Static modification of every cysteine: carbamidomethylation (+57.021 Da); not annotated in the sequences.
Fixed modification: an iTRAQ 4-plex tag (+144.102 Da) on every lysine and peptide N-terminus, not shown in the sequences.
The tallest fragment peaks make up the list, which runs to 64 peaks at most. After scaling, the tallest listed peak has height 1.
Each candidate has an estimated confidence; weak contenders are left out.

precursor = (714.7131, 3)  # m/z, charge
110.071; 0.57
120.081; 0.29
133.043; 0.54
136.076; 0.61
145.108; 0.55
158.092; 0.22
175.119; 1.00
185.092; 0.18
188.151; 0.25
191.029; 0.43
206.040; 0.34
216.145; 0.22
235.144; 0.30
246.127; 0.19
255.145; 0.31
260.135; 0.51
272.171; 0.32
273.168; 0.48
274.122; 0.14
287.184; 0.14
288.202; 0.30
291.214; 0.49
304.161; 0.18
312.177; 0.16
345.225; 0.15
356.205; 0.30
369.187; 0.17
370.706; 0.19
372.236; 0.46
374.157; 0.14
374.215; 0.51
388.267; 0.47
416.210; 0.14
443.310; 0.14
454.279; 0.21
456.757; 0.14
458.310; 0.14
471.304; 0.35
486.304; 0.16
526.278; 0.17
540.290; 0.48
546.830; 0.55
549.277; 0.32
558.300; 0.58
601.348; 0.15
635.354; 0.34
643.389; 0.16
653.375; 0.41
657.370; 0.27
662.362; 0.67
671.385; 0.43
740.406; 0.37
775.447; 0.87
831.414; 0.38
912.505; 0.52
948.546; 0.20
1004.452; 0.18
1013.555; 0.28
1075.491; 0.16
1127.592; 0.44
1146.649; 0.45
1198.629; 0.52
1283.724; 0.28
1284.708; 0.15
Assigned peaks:
175.119  y1
775.447  y6
662.362  y5
136.076  imm(Y)
558.300  b5
110.071  imm(H)
145.108  tag ion
133.043  imm(C(cam))
912.505  y7
1198.629  y10
374.215  b3
540.290  b5-H2O
1127.592  y9
671.385  b6
653.375  b6-H2O
831.414  b7
549.277  y4
272.171  y2
255.145  y2-NH3
356.205  b3-H2O
1013.555  y8
188.151  a1
216.145  b1
158.092  y1-NH3
246.127  internal IC-CO
185.092  internal SP
369.187  y3-NH3
643.389  a6
456.757  y7++
287.184  b2
274.122  internal IC
Peptide matches:
* AASPSICIANTHLLYNPR: 99%
Modifications: only the fixed ones
Chemical formula: C91[13C]3H152N27[15N]O27S
Error: +0.1 ppm
Matched intensity: 57%
Bond coverage: 15 of 17
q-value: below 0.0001
Residues whose order the peaks leave open: P4-S5, Y15-N16

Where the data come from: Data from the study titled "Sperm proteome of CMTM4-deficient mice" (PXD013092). organism=Mus musculus. The sample: material: sperm; itraq mix: Cmtm4 knockout and wild type. Proteins were cut into peptides with trypsin. Instrument used: Q Exactive.